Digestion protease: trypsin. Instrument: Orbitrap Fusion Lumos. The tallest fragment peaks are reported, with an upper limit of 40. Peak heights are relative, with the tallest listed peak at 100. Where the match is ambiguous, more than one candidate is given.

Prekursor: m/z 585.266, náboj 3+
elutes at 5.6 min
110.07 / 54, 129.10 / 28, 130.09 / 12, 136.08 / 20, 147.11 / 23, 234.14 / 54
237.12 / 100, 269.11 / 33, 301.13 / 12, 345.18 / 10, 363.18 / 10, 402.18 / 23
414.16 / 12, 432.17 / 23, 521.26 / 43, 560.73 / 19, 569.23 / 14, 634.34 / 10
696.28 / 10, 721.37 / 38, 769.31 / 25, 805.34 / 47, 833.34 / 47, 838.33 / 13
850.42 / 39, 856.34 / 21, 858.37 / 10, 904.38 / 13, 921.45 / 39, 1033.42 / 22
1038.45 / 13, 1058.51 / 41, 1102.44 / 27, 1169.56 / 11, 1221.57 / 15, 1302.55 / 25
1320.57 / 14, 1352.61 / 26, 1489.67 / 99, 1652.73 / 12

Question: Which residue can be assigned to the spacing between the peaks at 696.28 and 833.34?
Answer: The match is histidine (H): gap 137.06, residue mass 137.06.

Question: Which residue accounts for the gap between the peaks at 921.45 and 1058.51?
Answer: Gap: 137.06 | Match: histidine (H) | Residue mass: 137.06

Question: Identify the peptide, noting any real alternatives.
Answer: TYHMYHAESISAESK (prob. 99%)

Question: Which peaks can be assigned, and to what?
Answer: 110.07 (Imm-H) | 129.10 (y1-H2O+) | 130.09 (y1-NH3+) | 136.08 (Imm-Y) | 147.11 (y1+) | 234.14 (y2+) | 237.12 (a2+) | 269.11 (internal-HM) | 301.13 (internal-YH) | 345.18 (y3-H2O+) | 363.18 (y3+) | 402.18 (b3+) | 432.17 (internal-YHM) | 521.26 (y5+) | 560.73 (b9++) | 569.23 (internal-HMYH) | 634.34 (y6+) | 696.28 (b5+) | 721.37 (y7+) | 805.34 (a6+) | 833.34 (b6+) | 850.42 (y8+) | 904.38 (b7+) | 921.45 (y9+) | 1033.42 (b8+) | 1058.51 (y10+) | 1102.44 (b9-H2O+) | 1221.57 (y11+) | 1302.55 (b11-H2O+) | 1320.57 (b11+) | 1352.61 (y12+) | 1489.67 (y13+) | 1652.73 (y14+)

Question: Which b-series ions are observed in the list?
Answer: b3, b5, b6, b7, b8, b9 and b11.